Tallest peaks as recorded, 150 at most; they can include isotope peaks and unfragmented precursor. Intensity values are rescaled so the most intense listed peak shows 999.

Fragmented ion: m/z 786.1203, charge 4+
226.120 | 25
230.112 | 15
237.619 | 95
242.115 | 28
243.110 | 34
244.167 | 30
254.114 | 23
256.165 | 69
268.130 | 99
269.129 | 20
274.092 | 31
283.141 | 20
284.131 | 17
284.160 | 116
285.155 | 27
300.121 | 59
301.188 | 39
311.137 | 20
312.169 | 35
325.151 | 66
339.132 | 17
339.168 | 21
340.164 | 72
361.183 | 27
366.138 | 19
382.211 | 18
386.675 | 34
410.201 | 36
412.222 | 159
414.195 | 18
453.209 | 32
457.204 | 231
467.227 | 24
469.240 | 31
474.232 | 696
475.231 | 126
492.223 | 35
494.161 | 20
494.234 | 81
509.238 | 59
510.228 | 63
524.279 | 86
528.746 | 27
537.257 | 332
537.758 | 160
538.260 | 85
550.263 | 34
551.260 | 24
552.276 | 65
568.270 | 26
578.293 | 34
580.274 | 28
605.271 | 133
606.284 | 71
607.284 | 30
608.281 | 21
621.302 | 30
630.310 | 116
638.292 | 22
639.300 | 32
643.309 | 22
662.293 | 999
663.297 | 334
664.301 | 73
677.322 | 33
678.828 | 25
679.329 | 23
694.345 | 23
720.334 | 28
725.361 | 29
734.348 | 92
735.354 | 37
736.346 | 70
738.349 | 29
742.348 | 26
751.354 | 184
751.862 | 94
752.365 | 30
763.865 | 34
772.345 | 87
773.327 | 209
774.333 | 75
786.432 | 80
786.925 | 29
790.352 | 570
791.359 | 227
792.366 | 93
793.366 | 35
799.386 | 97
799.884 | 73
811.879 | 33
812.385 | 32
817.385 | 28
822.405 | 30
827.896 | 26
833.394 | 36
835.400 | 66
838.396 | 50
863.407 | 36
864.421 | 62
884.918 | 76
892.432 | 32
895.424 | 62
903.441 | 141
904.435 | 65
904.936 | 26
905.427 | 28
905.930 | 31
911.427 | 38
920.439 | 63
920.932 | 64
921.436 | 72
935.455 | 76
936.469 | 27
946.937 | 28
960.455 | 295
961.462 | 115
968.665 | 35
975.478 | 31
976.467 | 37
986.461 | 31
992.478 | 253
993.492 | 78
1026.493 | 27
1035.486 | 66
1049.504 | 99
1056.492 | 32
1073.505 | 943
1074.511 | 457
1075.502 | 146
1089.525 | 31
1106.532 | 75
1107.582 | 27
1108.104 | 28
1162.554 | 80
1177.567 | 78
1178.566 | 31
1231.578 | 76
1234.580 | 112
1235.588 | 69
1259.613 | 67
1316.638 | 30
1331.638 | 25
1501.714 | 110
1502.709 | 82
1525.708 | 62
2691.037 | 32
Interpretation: GGAGPP(+15.99)GPEGGKGAAGPP(+15.99)GPP(+15.99)GAAGTP(+15.99)GLQGMP(+15.99)GER
Confidence: 70%
What each peak is: 662.293 y6, 1073.505 y10, 474.232 y4, 790.352 y7, 1074.511 y10 iso1, 663.297 y6 iso1, 537.257 y10(2+), 960.455 y9, 457.204 y4-17, 791.359 y7 iso1, 773.327 y7-17, 751.354 b19(2+), 537.758 y10(2+) iso1, 412.222 internal P(+15.99)GLQ, 903.441 y8, 605.271 y5, 475.231 y4 iso1, 284.160 internal P(+15.99)GL, 961.462 y9 iso1, 1234.580 b16, 1501.714 b19, 268.130 internal GPP(+15.99), 237.619 y4(2+), 751.862 b19(2+) iso1, 792.366 y7 iso2, 772.345 y7-18, 538.260 y10(2+) iso2, 1502.709 b19 iso1, 1177.567 b15, 884.918 b22(2+), 1231.578 y12, 1106.532 b14, 774.333 y7-17 iso1, 664.301 y6 iso2, 340.164 b5, 1235.588 b16 iso1, 1035.486 b13, 325.151 internal GPP(+15.99)G, 510.228 b7, 920.439 b23(2+), 1525.708 y16-18, 300.121 internal P(+15.99)GE, 509.238 b13-18(2+), 911.427 b23-18(2+), 410.201 internal PP(+15.99)GAA, 312.169 a5, 492.223 b7-18, 793.366 y7 iso3, 243.110 b4, 386.675 y7-18(2+), 811.879 y17-18(2+), 1056.492 y10-17, 812.385 y17-18(2+) iso1, 453.209 b6, 469.240 internal PEGGK, 1178.566 b15 iso1, 752.365 b19(2+) iso2, 1316.638 y29(2+), 946.937 b24-18(2+), 580.274 b15-18(2+), 242.115 internal P(+15.99)GA, 528.746 y10-17(2+), 361.183 y3, 742.348 b19-18(2+), 1331.638 b17, 226.120 internal AGP, 467.227 internal PP(+15.99)GAAG, 339.168 internal AGPP(+15.99), 283.141 internal GAGP, 230.112 internal AGT

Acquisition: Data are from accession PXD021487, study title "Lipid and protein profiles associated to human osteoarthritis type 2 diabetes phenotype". Sample species: Homo sapiens. The sample: material: cartilage; clinical group: osteoarthritis. Protein cleavage by trypsin. The instrument in this experiment was Q Exactive; ions were fragmented by HCD.